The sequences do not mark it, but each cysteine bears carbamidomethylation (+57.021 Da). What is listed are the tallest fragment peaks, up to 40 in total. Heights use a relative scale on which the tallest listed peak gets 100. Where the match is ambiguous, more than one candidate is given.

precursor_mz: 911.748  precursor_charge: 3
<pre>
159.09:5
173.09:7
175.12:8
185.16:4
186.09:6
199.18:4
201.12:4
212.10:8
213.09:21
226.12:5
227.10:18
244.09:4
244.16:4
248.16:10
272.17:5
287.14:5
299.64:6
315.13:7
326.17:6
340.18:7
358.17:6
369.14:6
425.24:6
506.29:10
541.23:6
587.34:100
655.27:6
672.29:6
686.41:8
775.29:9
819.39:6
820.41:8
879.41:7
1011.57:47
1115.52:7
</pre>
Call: TANAEANPNAM(+15.99)ETDEM(+15.99)PDLVPEITK
Estimated probability: 0.90
Modifications: oxidation on M11 and oxidation on M16
Chemical formula: C112H181N29O46S2
Theoretical neutral mass: 2732.2157 Da
Backbone bonds with an ion: 8 of 24
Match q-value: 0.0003
Observed mass: 2732.222 Da
Stretches of unproven order: T1-A2, E5-N7, P8-M16, P17-L19, P21-I23, T24-K25
Explained peaks: y2 at 248.16 | y5 at 587.34 | y6 at 686.41 | y9 at 1011.57 | y9++ at 506.29 | b2 at 173.09 | b3 at 287.14 | b4 at 358.17 | b7 at 672.29 | b6-NH3 at 541.23 | b7-NH3 at 655.27 | internal AN at 186.09 | internal NP at 212.10 | internal PD at 213.09 | internal PE at 227.10 | internal NAE at 315.13 | internal PDL at 326.17 | internal PEI at 340.18 | internal PDLV at 425.24

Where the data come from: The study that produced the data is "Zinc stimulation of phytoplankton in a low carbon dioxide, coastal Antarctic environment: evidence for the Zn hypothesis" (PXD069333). The digesting enzyme was trypsin. Spectra from Orbitrap Fusion.